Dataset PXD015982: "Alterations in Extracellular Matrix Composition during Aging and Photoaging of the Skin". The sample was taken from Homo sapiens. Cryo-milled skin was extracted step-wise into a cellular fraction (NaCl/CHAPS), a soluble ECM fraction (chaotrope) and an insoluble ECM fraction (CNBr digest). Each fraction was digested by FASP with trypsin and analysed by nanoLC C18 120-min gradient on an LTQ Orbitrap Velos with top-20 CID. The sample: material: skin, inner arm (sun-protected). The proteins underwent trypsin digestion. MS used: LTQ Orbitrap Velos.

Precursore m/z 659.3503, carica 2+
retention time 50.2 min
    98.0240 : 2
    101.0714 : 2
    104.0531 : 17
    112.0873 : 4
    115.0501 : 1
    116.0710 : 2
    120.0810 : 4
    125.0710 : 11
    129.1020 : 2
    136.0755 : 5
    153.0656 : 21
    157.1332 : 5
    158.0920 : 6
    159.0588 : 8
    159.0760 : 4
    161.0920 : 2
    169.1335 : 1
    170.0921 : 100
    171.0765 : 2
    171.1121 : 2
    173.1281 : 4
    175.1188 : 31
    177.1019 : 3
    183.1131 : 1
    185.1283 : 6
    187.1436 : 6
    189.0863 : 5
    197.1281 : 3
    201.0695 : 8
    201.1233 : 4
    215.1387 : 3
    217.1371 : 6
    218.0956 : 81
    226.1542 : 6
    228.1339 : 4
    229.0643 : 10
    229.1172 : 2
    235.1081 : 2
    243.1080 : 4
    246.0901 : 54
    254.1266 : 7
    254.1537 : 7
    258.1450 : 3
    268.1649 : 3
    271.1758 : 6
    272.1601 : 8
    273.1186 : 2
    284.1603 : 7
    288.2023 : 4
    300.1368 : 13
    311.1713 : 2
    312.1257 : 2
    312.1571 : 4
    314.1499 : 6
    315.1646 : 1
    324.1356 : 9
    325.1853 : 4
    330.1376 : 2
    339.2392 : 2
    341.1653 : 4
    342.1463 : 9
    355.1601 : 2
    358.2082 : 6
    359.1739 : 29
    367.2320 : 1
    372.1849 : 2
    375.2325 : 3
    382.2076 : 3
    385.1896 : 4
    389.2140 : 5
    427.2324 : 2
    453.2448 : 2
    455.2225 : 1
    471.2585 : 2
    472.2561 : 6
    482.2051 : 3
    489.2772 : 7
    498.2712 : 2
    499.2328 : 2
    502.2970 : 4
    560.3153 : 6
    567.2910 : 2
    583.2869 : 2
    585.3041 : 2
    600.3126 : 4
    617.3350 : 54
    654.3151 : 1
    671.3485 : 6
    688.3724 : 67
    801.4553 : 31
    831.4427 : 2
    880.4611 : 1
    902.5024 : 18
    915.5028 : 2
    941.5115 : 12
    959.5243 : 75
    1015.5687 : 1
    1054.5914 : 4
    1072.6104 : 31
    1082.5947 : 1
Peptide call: NMLGTLAGANSLR (prob. 0.99)
Monoisotopic mass: 1316.6871 Da
Precursor mass error: -0.8 ppm
Intensity explained: 67%
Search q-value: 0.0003
Organism: Homo sapiens
Order not fixed by the main ion series: N1-M2
Fragment assignments: M immonium at 104.0531, R-NH3 immonium at 112.0873, LA-CO internal at 157.1332, y(1)-NH3 at 158.0920, GT internal at 159.0760, LG internal at 171.1121, SL-CO internal at 173.1281, y(1) at 175.1188, SL-H2O internal at 183.1131, LA internal at 185.1283, TL-CO internal at 187.1436, TL-H2O internal at 197.1281, SL internal at 201.1233, TL internal at 215.1387, a(2) at 218.0956, b(2)-NH3 at 229.0643, GAN internal at 243.1080, b(2) at 246.0901, y(2)-NH3 at 271.1758, LGT internal at 272.1601, ANS internal at 273.1186, y(2) at 288.2023, NSL internal at 315.1646, GANS internal at 330.1376, b(3)-H2O at 341.1653, b(3)-NH3 at 342.1463, y(3)-NH3 at 358.2082, b(3) at 359.1739, y(3) at 375.2325, y(4) at 489.2772, b(5)-H2O at 499.2328, y(5) at 560.3153, y(6)-NH3 at 600.3126, y(6) at 617.3350, y(7)-NH3 at 671.3485, y(7) at 688.3724, y(8) at 801.4553, y(9) at 902.5024, y(10)-H2O at 941.5115, y(10) at 959.5243, y(11)-H2O at 1054.5914, y(11) at 1072.6104